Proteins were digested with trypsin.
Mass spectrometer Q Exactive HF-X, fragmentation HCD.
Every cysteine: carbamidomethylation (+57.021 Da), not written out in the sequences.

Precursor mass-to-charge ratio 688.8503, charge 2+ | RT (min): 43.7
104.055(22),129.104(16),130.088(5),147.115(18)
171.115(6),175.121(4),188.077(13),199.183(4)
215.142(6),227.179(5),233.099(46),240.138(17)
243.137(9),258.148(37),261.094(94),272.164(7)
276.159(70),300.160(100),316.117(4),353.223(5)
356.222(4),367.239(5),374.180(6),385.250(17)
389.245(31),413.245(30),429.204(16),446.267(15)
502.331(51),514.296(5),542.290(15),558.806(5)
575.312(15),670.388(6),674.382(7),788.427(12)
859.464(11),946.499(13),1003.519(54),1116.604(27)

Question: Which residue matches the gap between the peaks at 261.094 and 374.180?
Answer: With a residue mass of 113.084, leucine or isoleucine (L/I) matches the gap of 113.086.

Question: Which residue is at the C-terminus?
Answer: K, lysine.

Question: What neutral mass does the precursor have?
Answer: By the relation M = (m/z − 1.00728) × 2, M is 1375.686 Da.

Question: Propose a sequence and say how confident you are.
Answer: MEIGSANVEGLEK
Confidence: firm

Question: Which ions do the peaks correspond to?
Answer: 104.055 is imm M; 129.104 is y1-H2O; 130.088 is y1-NH3; 147.115 is y1; 171.115 is int(IG); 215.142 is int(EI-CO); 233.099 is a2; 243.137 is int(EI); 258.148 is y2-H2O; 261.094 is b2; 276.159 is y2; 300.160 is int(EIG); 374.180 is b3; 389.245 is y3; 429.204 is int(EGLE); 446.267 is y4; 558.806 is y11^2; 575.312 is y5; 674.382 is y6; 788.427 is y7; 859.464 is y8; 946.499 is y9; 1003.519 is y10; 1116.604 is y11

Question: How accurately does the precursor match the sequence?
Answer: Calc. m/z 688.8399, error +15.0 ppm.

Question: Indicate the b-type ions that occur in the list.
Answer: b2 and b3.

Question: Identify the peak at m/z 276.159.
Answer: For m/z 276.159, the assignment is y2: the last 2 residues (EK), charge 1+.

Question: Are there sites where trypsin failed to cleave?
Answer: None present.